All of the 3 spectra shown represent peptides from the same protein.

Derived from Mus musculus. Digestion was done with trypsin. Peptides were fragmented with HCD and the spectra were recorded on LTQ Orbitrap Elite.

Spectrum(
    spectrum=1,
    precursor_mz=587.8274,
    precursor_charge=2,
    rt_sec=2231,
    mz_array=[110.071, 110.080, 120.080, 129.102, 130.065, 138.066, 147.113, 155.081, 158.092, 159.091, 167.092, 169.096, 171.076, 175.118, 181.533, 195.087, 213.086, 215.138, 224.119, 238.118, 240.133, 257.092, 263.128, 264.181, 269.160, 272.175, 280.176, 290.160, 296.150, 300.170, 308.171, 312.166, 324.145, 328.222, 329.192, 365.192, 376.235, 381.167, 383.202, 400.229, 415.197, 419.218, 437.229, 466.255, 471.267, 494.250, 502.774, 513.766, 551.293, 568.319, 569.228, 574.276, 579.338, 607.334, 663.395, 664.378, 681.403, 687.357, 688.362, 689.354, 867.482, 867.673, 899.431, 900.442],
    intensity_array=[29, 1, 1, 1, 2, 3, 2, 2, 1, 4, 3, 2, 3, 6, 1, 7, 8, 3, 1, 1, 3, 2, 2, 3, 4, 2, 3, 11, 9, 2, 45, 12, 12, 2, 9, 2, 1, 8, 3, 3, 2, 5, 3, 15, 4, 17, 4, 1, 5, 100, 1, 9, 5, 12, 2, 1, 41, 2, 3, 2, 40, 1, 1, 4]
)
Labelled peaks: 175.118 [y1 +R], 329.192 [y3 +PG], 400.229 [y4 +A], 471.267 [y5 +A], 568.319 [y6 +P], 681.403 [y7 +L], 867.482 [y8 +W], 502.774 [y9²⁺ +H], 308.171 [b3 +LGH], 494.250 [b4 +W], 607.334 [b5 +L], 158.092 [y1-NH3], 312.166 [y3-NH3], 383.202 [y4-NH3], 551.293 [y6-NH3], 664.378 [y7-NH3], 290.160 [b3-H2O], 280.176 [a3], 466.255 [a4], 579.338 [a5], 155.081 [PG internal], 167.092 [GH-CO internal], 169.096 [PA internal], 195.087 [GH internal], 240.133 [PAA internal], 272.175 [WL-CO internal], 296.150 [HW-CO internal], 300.170 [WL internal], 324.145 [HW internal], 381.167 [GHW internal], 437.229 [HWL internal], 110.071 [imm H], 159.091 [imm W]
First choice: LGHWLPAAPGR
Posterior probability: 99%
Competing matches: none

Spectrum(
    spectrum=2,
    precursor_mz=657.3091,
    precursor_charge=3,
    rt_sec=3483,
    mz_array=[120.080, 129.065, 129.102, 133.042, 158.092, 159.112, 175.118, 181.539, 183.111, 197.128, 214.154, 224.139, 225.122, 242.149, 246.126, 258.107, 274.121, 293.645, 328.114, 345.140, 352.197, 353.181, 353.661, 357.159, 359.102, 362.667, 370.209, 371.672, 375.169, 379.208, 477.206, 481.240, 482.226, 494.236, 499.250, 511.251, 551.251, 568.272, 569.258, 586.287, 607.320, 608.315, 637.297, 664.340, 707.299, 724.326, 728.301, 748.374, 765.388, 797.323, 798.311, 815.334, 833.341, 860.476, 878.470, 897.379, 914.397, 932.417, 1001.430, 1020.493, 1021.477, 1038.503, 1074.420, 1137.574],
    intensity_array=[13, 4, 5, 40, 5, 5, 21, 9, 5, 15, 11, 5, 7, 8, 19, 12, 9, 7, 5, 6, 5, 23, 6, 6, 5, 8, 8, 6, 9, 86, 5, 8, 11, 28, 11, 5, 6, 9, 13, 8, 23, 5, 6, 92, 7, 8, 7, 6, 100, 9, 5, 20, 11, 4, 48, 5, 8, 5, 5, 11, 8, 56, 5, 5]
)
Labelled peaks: 175.118 [y1 +R], 379.208 [y3 +GF], 494.236 [y4 +D], 607.320 [y5 +L], 664.340 [y6 +G], 765.388 [y7 +T], 878.470 [y8 +L], 1038.503 [y9 +C[Carbamidomethyl]], 1137.574 [y10 +V], 242.149 [b2 +QL], 370.209 [b3 +Q], 499.250 [b4 +E], 586.287 [b5 +S], 833.341 [b7 +C[Carbamidomethyl]S], 932.417 [b8 +V], 158.092 [y1-NH3], 477.206 [y4-NH3], 1020.493 [y9-H2O], 1021.477 [y9-NH3], 224.139 [b2-H2O], 225.122 [b2-NH3], 352.197 [b3-H2O], 353.181 [b3-NH3], 481.240 [b4-H2O], 482.226 [b4-NH3], 568.272 [b5-H2O], 569.258 [b5-NH3], 728.301 [b6-H2O], 815.334 [b7-H2O], 914.397 [b8-H2O], 214.154 [a2], 246.126 [C[Carbamidomethyl]L-CO internal], 258.107 [QE internal], 274.121 [C[Carbamidomethyl]L internal], 345.140 [QES internal], 357.159 [C[Carbamidomethyl]LT-H2O internal], 375.169 [C[Carbamidomethyl]LT internal], 120.080 [imm F], 133.042 [imm C(cam)]
First choice: QLQESC[Carbamidomethyl]SVC[Carbamidomethyl]LTGLDGFR
Posterior probability: 99%
Competing matches: none

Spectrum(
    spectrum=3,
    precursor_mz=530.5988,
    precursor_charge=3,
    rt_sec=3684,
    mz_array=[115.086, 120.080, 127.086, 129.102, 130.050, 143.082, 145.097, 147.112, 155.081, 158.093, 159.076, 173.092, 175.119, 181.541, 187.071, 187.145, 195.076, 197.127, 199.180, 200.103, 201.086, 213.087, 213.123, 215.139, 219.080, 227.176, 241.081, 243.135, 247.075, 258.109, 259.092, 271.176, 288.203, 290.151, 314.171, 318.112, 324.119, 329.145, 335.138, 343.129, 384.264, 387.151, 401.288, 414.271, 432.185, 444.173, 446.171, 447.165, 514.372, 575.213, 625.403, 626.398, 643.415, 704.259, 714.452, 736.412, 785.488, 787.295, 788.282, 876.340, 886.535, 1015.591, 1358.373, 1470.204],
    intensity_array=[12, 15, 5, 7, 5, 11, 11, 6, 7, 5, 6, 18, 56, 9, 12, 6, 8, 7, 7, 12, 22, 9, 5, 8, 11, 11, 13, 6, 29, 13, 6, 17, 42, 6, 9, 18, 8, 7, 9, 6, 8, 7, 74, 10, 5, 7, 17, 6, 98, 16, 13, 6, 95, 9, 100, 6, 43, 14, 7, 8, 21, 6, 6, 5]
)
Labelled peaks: 175.119 [y1 +R], 288.203 [y2 +L], 401.288 [y3 +L], 514.372 [y4 +I], 643.415 [y5 +E], 714.452 [y6 +A], 785.488 [y7 +A], 886.535 [y8 +T], 247.075 [b2 +MD], 318.112 [b3 +A], 446.171 [b4 +Q], 575.213 [b5 +E], 704.259 [b6 +E], 876.340 [b8 +TA], 158.093 [y1-NH3], 271.176 [y2-NH3], 384.264 [y3-NH3], 625.403 [y5-H2O], 787.295 [b7-H2O], 788.282 [b7-NH3], 219.080 [a2], 115.086 [AA-CO internal], 143.082 [AA internal], 145.097 [TA-CO internal], 155.081 [TA-H2O internal], 159.076 [DA-CO internal], 173.092 [TA internal], 187.071 [DA internal], 199.180 [IL-CO internal], 200.103 [AQ internal], 201.086 [AE internal], 215.139 [EI-CO internal], 227.176 [IL internal], 241.081 [EE-H2O internal], 243.135 [EI internal], 258.109 [QE internal], 259.092 [EE internal], 314.171 [AEI internal], 329.145 [AQE internal], 387.151 [QEE internal], 444.173 [DAQE internal]
First choice: MDAQEETAAEILLR
Posterior probability: 99%
Competing matches: none

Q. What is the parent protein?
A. EMILIN-1 (Emilin1, Q99K41).

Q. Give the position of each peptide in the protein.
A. QLQESCSVCLTGLDGFR (298-314), LGHWLPAAPGR (436-446), MDAQEETAAEILLR (547-560).

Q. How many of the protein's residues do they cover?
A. Coverage = 42/1017 residues = 4%.